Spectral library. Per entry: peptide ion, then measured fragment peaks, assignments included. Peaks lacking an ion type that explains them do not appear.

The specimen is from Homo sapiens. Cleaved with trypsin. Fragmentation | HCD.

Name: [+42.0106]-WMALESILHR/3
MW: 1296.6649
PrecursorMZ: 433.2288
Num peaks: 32
102.055 19 E immonium
104.053 8 M immonium
110.072 25 H immonium
156.592 3 y2^2
157.133 19 internal AL-CO
158.092 3 y1-NH3
175.092 11 internal MA-CO
175.119 67 y1
185.128 10 internal AL
201.102 28 a1
203.085 8 internal MA
215.139 3 internal LE-CO
243.133 3 internal LE
251.151 9 internal LH
295.151 14 y2-NH3
312.179 46 y2
330.165 7 internal LES
342.126 20 b2-H2O
360.140 6 b2
408.237 8 y3-NH3
413.165 25 b3-H2O
425.262 89 y3
431.175 10 b3
526.248 7 b4-H2O
538.347 26 y4
607.367 3 y5-H2O
625.378 100 y5
655.287 4 b5-H2O
736.410 15 y6-H2O
754.420 67 y6
867.502 35 y7
938.539 8 y8
Estimated confidence: 0.99

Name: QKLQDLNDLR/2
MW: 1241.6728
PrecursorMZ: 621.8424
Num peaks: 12
175.119 16 y1
239.149 29 b2-H2O
240.134 14 b2-NH3
271.176 4 y2-NH3
288.202 100 y2
353.218 6 b3-NH3
517.271 5 y4
612.834 20 precursor-H2O^2
630.354 19 y5
745.381 23 y6
873.438 9 y7
986.524 36 y8
Estimated confidence: 0.99

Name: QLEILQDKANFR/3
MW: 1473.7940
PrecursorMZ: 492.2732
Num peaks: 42
120.081 13 F immonium
158.093 6 y1-NH3
175.119 31 y1
199.181 13 internal IL-CO
214.156 19 a2
215.140 32 internal LE-CO
224.140 44 b2-H2O
225.124 38 b2-NH3
227.176 5 internal IL
242.150 25 b2
243.134 19 internal LE
244.093 8 internal QD
244.130 7 internal DK
305.161 8 y2-NH3
309.673 6 y5-NH3^2
318.186 9 y5^2
322.188 17 y2
353.183 46 b3-H2O
357.177 10 internal LQD
375.700 5 y6^2
419.204 7 y3-NH3
430.724 23 y7-H2O^2
431.219 32 y7-NH3^2
436.231 42 y3
439.729 9 y7^2
466.268 50 b4-H2O
486.269 12 precursor-H2O^3
490.242 5 y4-NH3
496.271 31 y8^2
507.269 100 y4
552.812 14 y9^2
579.351 22 b5-H2O
608.329 12 y10-H2O^2
617.338 10 y10^2
635.364 70 y5
707.414 6 b6-H2O
733.366 6 y6-NH3
750.391 73 y6
822.431 7 b7-H2O
861.425 9 y7-NH3
878.450 19 y7
991.534 8 y8
Estimated confidence: 0.99